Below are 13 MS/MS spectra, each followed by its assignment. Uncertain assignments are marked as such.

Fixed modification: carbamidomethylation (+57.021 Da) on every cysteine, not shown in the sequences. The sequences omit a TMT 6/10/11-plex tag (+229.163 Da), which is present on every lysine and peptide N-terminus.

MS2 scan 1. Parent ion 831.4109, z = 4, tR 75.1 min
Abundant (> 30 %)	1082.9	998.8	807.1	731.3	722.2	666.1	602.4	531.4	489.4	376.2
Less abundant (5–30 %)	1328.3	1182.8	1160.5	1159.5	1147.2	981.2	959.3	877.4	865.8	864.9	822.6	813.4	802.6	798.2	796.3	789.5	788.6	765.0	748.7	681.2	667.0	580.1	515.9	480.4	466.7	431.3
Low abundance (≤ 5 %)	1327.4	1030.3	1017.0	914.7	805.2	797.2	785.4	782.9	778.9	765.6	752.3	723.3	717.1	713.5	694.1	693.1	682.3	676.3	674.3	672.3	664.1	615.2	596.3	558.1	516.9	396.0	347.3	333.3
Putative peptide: APES[+79.9663]PPAAEPAPAVGPAGDPCPPRQPQPVR
Est. probability: 90%
Other contenders: none found
Marked peaks: 807.1 (precursor-H3PO4++++) | 1082.9 (y21++) | 722.2 (y21+++) | 666.1 (y19+++) | 998.8 (y19++) | 489.4 (y8++) | 864.9 (y16++) | 1159.5 (b9) | 515.9 (b8++) | 1182.8 (y23++) | 580.1 (b10-H3PO4++ or b9++) | 798.2 (b14++) | 1160.5 (b9 iso1) | 1147.2 (y22++) | 431.3 (b7-H3PO4++) | 959.3 (b7) | 676.3 (b4-H2O) | 914.7 (y17++) | 752.3 (y13++)

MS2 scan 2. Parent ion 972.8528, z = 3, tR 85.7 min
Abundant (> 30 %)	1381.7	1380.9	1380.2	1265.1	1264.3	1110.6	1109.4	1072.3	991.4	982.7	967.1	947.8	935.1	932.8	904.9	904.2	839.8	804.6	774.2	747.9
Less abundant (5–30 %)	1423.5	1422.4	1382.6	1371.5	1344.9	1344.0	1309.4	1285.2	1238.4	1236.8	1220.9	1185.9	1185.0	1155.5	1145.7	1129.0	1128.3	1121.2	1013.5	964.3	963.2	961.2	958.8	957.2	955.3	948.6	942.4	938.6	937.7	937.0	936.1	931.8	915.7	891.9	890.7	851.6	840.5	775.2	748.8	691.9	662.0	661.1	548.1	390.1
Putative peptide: CSALIPRPQLELAESSPAASFLSSR
Est. probability: 99%
Other contenders: none found
Marked peaks: 1072.3 (y20++) | 747.9 (b11++) | 1264.3 (y24++) | 904.9 (b14++) | 774.2 (b5) | 991.4 (b16++) | 935.1 (y9) | 839.8 (b13++) | 1110.6 (b19++) | 1109.4 (y11) | 947.8 (b15++) | 804.6 (b12++) | 661.1 (b4) | 548.1 (b3) | 775.2 (b5 iso1) | 1238.4 (y12) | 1185.0 (y22++) | 1371.5 (b24++) | 390.1 (b1) | 1128.3 (y21++) | 1422.4 (y14) | 1220.9 (y23++) | 1309.4 (y13)

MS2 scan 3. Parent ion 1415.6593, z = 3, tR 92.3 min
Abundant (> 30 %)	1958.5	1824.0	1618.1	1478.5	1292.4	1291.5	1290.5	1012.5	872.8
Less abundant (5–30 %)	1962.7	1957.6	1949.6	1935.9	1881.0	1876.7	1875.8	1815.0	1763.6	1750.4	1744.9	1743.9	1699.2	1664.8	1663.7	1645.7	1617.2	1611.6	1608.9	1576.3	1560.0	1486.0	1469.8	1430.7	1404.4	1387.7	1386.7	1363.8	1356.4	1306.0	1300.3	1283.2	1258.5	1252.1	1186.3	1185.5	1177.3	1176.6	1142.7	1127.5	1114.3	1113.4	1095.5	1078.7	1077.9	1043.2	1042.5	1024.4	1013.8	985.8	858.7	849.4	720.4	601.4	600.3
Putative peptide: TPGDFNYAYQKPENAAGSPDEEDYDYESQEK
Est. probability: 99%
Other contenders: none found
Marked peaks: 1478.5 (b23++) | 1012.5 (y6) | 1291.5 (b20++) | 1290.5 (y8) | 872.8 (b11++) | 600.3 (b4) | 1663.7 (y11) | 1875.8 (y13) | 1664.8 (y11 iso1) | 1876.7 (y13 iso1) | 1743.9 (b11) | 1763.6 (b27++) | 1617.2 (b25++) | 1185.5 (b18++) | 1430.7 (y21++) | 1611.6 (y24++) | 720.4 (y4) | 1744.9 (b11 iso1) | 1127.5 (y7) | 1113.4 (b16++) | 1387.7 (y9-H2O) | 1077.9 (b15++) | 1176.6 (b18-H2O++) | 1386.7 (b10) | 1356.4 (b21++) | 1095.5 (b8) | 1024.4 (b7) | 601.4 (b4 iso1) | 1258.5 (b9) | 849.4 (y5) | 1560.0 (b24++) | 1962.7 (y14) | 1645.7 (y11-H2O) | 1699.2 (b26++) | 1042.5 (b14++) | 1881.0 (y28++)

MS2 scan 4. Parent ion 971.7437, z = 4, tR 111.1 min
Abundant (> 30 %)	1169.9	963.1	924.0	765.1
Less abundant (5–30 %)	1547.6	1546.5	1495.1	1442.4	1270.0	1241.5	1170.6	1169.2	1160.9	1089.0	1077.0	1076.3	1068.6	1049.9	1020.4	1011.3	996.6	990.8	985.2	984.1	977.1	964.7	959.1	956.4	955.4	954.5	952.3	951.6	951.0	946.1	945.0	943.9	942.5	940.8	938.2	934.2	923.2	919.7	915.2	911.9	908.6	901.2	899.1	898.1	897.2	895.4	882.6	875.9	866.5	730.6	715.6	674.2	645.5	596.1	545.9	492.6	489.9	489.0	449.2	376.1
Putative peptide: ANYLSQALQAGTVWINCYDVFGAQSPFGGYK
Est. probability: 90%
Other contenders: none found
Marked peaks: 1169.9 (y18++) | 924.0 (b15++) | 963.1 (y15++) | 1020.4 (y16++) | 645.5 (b10++) | 545.9 (b8++) | 1270.0 (y20++) | 674.2 (b4-NH3 or b11++) | 449.2 (y6++) | 376.1 (y1)

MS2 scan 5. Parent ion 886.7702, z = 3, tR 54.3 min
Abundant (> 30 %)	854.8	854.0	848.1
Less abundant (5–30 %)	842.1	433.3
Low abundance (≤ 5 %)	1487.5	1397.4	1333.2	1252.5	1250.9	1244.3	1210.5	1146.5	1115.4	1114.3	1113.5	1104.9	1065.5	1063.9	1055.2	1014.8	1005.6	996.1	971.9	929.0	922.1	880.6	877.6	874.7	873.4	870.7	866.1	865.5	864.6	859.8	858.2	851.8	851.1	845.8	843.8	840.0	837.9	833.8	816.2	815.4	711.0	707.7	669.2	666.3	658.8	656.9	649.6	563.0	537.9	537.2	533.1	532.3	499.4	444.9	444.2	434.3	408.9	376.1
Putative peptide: HTFSGVASVESSS[+79.9663]GEAFHVGK
Est. probability: 50%
Other contenders: HTFSGVASVESS[+79.9663]SGEAFHVGK, probability 25%; HTFSGVASVES[+79.9663]SSGEAFHVGK, probability 20%
These differ only in where the modification sits.
Marked peaks for the first candidate: 854.0 (precursor-H3PO4+++) | 433.3 (y2) | 1063.9 (b18++) | 537.2 (y8++) | 532.3 (y3) | 669.2 (y4) | 851.8 (y15-H3PO4++) | 376.1 (y1) | 865.5 (y14++) | 533.1 (y3 iso1) | 434.3 (y2 iso1)

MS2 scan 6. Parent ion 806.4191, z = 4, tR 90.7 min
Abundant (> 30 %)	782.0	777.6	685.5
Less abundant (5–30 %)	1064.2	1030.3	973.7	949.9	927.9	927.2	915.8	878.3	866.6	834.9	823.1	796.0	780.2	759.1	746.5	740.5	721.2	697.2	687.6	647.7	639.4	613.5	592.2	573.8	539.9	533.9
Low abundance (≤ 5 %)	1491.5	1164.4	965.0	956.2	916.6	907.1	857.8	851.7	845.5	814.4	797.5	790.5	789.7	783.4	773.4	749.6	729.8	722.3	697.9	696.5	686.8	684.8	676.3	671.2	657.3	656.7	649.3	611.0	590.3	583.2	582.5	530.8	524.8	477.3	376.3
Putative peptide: LGGDVS[+79.9663]PTQIDVSQFGSFKEDTK
Est. probability: 98%
Other contenders: none found
Marked peaks: 782.0 (precursor-H3PO4++++) | 685.5 (y8++) | 759.1 (y9++) | 866.6 (y11++) | 973.7 (y13++) | 927.9 (b15++) | 639.4 (b10++) | 746.5 (b12++) | 539.9 (y5++) | 1030.3 (y14++) | 721.2 (y4) | 823.1 (y10++) | 613.5 (y6++) | 796.0 (y17+++) | 592.2 (y3) | 740.5 (b6-H3PO4) | 956.2 (b16++) | 477.3 (y2) | 722.3 (y4 iso1) | 376.3 (y1)

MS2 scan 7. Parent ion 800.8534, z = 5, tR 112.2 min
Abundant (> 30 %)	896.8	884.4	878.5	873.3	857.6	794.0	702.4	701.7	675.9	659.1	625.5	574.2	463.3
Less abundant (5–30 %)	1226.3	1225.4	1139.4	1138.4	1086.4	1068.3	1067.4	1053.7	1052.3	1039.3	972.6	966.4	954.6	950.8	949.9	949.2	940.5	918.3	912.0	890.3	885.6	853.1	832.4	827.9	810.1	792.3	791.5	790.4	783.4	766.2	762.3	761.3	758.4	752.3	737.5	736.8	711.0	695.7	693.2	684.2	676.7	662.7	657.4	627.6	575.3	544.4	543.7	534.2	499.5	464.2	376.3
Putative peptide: LAGAWASEAYTPQGLKPVSTEAPPIIFATPTK
Est. probability: 90%
Other contenders: none found
Marked peaks: 884.4 (y21+++) | 574.2 (y3) | 625.5 (b10++) | 1052.3 (b16++) | 949.9 (y16++) | 790.4 (y18+++) | 575.3 (y3 iso1) | 376.3 (y1) | 1039.3 (y25+++) | 657.4 (y4-H2O or y10++) | 1086.4 (b9)

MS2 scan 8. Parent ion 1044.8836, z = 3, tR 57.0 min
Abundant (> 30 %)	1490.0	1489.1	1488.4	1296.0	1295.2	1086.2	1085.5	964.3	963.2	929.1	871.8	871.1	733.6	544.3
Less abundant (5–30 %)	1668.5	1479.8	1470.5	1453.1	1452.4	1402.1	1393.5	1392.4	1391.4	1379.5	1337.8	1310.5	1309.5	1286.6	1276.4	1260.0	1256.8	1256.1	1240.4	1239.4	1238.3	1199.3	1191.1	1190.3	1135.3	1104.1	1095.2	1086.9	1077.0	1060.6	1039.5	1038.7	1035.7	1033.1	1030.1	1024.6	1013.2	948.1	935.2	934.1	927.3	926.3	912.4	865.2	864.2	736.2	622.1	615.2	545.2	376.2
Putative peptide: TQYNQVPSEDFERAPQSPTLAPAK
Est. probability: 99%
Other contenders: none found
Marked peaks: 871.8 (y14++) | 1085.5 (y18++) | 963.2 (b6) | 1295.2 (b21++) | 544.3 (y3) | 964.3 (b6 iso1) | 929.1 (y15++) | 733.6 (y12++) | 1260.0 (b20++) | 948.1 (b14++) | 912.4 (b13++) | 1391.4 (b10) | 864.2 (b5) | 1392.4 (b10 iso1) | 1135.3 (y19++) | 926.3 (y7) | 1238.3 (y10) | 615.2 (y4) | 1379.5 (b23++) | 1337.8 (y22++) | 1256.1 (y21++) | 1104.1 (b17++) | 545.2 (y3 iso1) | 865.2 (b5 iso1) | 1199.3 (y20++) | 1013.2 (y8) | 1239.4 (y10 iso1) | 736.2 (b4) | 622.1 (b3) | 376.2 (y1) | 1060.6 (b16++ or b7) | 1402.1 (y23++) | 1038.7 (precursor-H2O+++) | 1310.5 (y11 iso1) | 1309.5 (y11) | 927.3 (y7 iso1) | 1276.4 (b9)

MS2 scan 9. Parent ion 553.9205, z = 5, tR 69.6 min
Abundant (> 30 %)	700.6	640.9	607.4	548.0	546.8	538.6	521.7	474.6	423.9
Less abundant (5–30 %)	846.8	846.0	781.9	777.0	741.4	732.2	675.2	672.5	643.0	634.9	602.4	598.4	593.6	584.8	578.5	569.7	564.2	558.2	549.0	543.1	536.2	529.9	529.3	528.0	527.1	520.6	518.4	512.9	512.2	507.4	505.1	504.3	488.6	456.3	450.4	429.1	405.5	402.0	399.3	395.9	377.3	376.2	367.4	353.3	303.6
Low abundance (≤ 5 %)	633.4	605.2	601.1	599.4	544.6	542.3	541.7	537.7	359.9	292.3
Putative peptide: RVEAAQETVADYQQTIKK
Est. probability: 99%
Other contenders: none found
Marked peaks: 700.6 (b11++) | 607.4 (b9++) | 474.6 (y4++) | 538.6 (y5++) | 423.9 (y3++) | 643.0 (b10++) | 367.4 (y2++) | 602.4 (y6++) | 781.9 (b12++) | 376.2 (y1) | 598.4 (b9-H2O++) | 518.4 (y9+++) | 507.4 (b7++) | 846.0 (b13++) | 777.0 (y9++)

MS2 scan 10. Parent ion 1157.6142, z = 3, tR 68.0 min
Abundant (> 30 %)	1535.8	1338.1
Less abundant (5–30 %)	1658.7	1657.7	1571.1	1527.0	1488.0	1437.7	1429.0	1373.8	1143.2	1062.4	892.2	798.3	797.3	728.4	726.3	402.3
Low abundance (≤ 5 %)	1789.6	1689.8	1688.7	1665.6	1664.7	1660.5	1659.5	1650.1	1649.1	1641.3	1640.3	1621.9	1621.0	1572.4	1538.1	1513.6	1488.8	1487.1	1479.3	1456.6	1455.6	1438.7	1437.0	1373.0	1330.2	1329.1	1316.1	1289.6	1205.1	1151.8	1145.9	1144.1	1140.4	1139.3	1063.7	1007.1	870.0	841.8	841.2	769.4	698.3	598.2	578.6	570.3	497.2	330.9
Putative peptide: TAPVQAPPAPVTVTETPEPAMPSGVYRPPGAR
Est. probability: 99%
Other contenders: none found
Marked peaks: 1338.1 (y26++) | 728.4 (y14++) | 892.2 (y17++ or y26+++) | 797.3 (b6) | 1571.1 (y31++) | 726.3 (b5) | 402.3 (b2) | 1429.0 (y28-NH3++) | 1062.4 (b9) | 1488.0 (b27++) | 497.2 (y5) | 598.2 (b4) | 1373.0 (y27++) | 578.6 (y11++) | 1689.8 (b15 iso1) | 1455.6 (y14) | 841.2 (y16++) | 1664.7 (y16-NH3) | 1205.1 (y23++) | 1688.7 (b15) | 698.3 (a5) | 769.4 (a6) | 1007.1 (y19++) | 1456.6 (y14 iso1) | 1665.6 (y16-NH3 iso1)

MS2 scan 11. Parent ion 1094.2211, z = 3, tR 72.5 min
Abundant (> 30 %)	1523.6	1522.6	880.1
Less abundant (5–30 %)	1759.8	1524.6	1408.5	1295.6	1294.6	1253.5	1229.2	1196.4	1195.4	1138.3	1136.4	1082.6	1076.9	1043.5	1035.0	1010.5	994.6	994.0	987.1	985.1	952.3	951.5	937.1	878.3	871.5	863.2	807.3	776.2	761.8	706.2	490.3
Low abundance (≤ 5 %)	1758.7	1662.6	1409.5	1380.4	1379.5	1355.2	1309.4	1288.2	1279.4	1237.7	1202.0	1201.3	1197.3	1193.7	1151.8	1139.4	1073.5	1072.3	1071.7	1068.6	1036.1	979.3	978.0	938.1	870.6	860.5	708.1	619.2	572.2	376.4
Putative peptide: SSPAGFSFGAGVNNPPNAAIDTTATSENK
Est. probability: 99%
Other contenders: none found
Marked peaks: 880.1 (y15++) | 1522.6 (b14) | 1523.6 (b14 iso1) | 807.3 (y5) | 1195.4 (y9 or b11) | 937.1 (y16++) | 1043.5 (y18++ or b20++) | 761.8 (b14++) | 951.5 (b18++) | 706.2 (y4) | 1294.6 (b12) | 994.0 (y17++) | 878.3 (y6) | 776.2 (b6) | 1138.3 (b10) | 1295.6 (b12 iso1) | 1408.5 (b13) | 1136.4 (y21++) | 1010.5 (b8) | 863.2 (b7) | 1355.2 (y25++) | 1202.0 (b23++) | 1072.3 (y19++) | 619.2 (y3) | 1379.5 (y11) | 979.3 (y7) | 1409.5 (b13 iso1) | 1139.4 (b10 iso1) | 1380.4 (y11 iso1) | 1237.7 (b24++) | 1758.7 (y15) | 572.2 (b4) | 1288.2 (b25++)

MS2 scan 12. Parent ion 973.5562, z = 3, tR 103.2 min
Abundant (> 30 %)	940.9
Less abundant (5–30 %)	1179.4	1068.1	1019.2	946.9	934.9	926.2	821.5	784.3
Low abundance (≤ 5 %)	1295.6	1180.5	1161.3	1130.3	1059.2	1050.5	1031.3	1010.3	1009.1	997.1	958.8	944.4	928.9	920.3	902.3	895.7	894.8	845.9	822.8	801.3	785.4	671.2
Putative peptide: VITQIPGATS[+79.9663]PGKVETPSLQK
Est. probability: 80%
Other contenders: VITQIPGAT[+79.9663]SPGKVETPSLQK, probability 10%
These differ only in where the modification sits.
Marked peaks for the first candidate: 940.9 (precursor-H3PO4+++) | 821.5 (y11++) | 1068.1 (y16++) | 894.8 (b13++) | 944.4 (b14++) | 1009.1 (b15++) | 671.2 (b4) | 1050.5 (b16-H2O++)

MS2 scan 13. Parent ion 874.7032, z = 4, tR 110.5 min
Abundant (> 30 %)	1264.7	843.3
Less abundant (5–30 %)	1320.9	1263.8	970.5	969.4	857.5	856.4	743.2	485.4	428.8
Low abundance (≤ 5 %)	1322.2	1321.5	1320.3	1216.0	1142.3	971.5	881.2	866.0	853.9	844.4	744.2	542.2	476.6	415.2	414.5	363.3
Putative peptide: ALQSNILPFCDEVMQLLLENLGNENVHR
Est. probability: 90%
Other contenders: none found
Marked peaks: 843.3 (y21+++) | 1263.8 (y21++) | 428.8 (b6++) | 485.4 (b7++) | 856.4 (b6) | 969.4 (b7) | 743.2 (b5) | 1320.9 (y22++) | 857.5 (b6 iso1) | 970.5 (b7 iso1) | 744.2 (b5 iso1) | 542.2 (b3) | 1216.0 (y20++)

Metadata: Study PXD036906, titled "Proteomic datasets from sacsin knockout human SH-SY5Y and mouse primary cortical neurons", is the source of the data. Sample from Mus musculus. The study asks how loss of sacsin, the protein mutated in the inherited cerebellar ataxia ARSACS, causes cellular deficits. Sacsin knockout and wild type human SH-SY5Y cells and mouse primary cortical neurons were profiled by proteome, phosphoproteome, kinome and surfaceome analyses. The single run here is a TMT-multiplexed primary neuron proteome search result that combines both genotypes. Digested with trypsin. Which fragmentation method? CID. MS2 resolution: low (0.5 m/z tolerance).